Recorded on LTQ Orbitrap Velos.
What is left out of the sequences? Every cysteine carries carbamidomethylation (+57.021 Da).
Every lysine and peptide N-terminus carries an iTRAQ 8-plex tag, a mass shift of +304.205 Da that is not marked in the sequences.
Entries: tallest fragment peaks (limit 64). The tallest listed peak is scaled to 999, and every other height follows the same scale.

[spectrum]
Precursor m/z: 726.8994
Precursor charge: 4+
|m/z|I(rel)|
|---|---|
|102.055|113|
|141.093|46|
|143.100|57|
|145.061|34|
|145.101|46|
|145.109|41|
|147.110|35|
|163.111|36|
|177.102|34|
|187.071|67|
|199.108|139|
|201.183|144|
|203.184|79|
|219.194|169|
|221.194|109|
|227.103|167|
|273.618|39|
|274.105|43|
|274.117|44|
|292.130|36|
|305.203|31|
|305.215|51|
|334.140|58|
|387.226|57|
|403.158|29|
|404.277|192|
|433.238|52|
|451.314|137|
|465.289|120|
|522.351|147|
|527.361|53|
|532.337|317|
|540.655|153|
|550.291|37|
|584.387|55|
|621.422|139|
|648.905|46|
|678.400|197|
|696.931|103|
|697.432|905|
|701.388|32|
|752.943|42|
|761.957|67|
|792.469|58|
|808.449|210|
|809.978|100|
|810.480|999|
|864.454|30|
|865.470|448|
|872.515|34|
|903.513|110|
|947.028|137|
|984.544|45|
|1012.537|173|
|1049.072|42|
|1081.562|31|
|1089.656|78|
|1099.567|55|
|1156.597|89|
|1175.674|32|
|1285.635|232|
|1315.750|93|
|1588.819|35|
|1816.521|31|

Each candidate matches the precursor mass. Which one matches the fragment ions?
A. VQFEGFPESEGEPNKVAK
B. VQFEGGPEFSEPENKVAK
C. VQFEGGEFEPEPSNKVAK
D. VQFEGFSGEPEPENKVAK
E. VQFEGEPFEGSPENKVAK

(D)

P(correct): 99%
Assignments: y1 +K = 451.31; y2 +A = 522.35; y3 +V = 621.42; y4^2 +K = 527.36; y5^2 +N = 584.39; y6^2 +E = 648.91; y7^2 +P = 697.43; y7^3 = 465.29; y8^2 +E = 761.96; y9^2 +P = 810.48; y9^3 = 540.66; y11^2 +GE = 903.51; y12^2 +S = 947.03; y14^2 +GF = 1049.07; b1 +V = 404.28; b2 +Q = 532.34; b4 +FE = 808.45; b5 +G = 865.47; b6 +F = 1012.54; b7 +S = 1099.57; b8 +G = 1156.60; b9 +E = 1285.64; y8-H2O^2 = 752.94; b7-H2O = 1081.56; a6 = 984.54; internal SG = 145.06; internal EG = 187.07; internal EP-CO = 199.11; internal EP = 227.10; internal SGE = 274.11; internal GFS-H2O = 274.12; internal GFS = 292.13; internal FEG = 334.14; internal PENKV = 872.52; imm E = 102.06; tag ion = 305.22